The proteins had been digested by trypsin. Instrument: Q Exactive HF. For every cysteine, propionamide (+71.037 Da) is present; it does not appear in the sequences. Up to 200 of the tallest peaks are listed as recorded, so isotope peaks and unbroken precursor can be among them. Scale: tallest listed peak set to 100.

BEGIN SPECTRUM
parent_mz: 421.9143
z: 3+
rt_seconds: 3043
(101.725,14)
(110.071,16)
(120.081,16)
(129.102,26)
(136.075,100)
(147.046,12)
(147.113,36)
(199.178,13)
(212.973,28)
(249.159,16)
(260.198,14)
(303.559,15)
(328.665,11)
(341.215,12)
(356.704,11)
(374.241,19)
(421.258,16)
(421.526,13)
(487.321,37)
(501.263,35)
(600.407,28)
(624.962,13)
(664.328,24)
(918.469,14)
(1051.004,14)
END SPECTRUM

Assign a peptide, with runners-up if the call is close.
KSDGIYIINLK
Certainty: almost certain
Other possibilities: -

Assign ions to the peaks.
y1-H2O = 129.102 | imm Y = 136.075 | y1 = 147.113 | y2 = 260.198 | internal IIN = 341.215 | y3 = 374.241 | y4 = 487.321 | b5 = 501.263 | y5 = 600.407 | b6 = 664.328